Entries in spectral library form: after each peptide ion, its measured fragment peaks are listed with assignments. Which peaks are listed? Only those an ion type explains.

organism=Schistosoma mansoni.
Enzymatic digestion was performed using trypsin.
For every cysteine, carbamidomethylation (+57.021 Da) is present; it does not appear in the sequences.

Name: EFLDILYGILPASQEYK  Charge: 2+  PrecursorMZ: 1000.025
147.113:3 y1
169.097:4 PA internal
199.180:3 IL-CO internal
201.123:7 LD-CO internal
216.097:5 SQ internal
227.175:4 IL internal
229.118:16 LD internal
233.164:3 FL-CO internal
238.118:3 PAS-H2O internal
249.123:17 a2
256.128:4 PAS internal
259.108:6 b2-H2O
261.160:4 FL internal
277.117:17 b2
277.153:5 LY internal
310.175:6 y2
334.176:10 LYG internal
342.202:9 LDI internal
345.140:4 SQE internal
372.191:12 b3-H2O
376.187:16 FLD internal
384.188:10 PASQ internal
390.202:8 b3
439.219:4 y3
447.259:3 ILYG internal
487.217:21 b4-H2O
505.228:23 b4
513.229:19 PASQE internal
550.253:5 y4-NH3
567.279:5 y4
590.316:4 a5
600.301:4 b5-H2O
618.313:12 b5
626.314:4 y11-NH3++
654.308:19 y5
676.292:11 PASQEY internal
725.343:5 y6
804.389:6 y7-H2O
805.376:6 y7-NH3
822.398:100 y7
935.482:37 y8
1105.591:27 y10
1268.666:15 y11
1381.746:7 y12
Probability correct: 99%

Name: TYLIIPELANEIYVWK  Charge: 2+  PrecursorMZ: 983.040
136.075:14 imm Y
147.113:4 y1
199.108:4 PE-CO internal
199.180:11 LI-CO internal
211.144:2 IP internal
227.102:13 PE internal
227.175:9 LI internal
237.123:50 a2
244.092:4 NE internal
249.159:5 YL-CO internal
265.118:96 b2
277.154:7 YL internal
315.129:4 ANE internal
333.190:15 y2
340.186:13 IPE internal
357.177:8 NEI internal
360.189:11 b3-H2O
378.202:100 b3
428.213:7 ELAN internal
432.260:2 y3
463.290:10 a4
473.277:3 b4-H2O
491.286:15 b4
520.238:4 NEIY internal
525.267:6 PELAN internal
595.324:14 y4
654.310:23 PELANE internal
708.407:3 y5
951.487:2 y7
1361.704:28 y11
Probability correct: 99%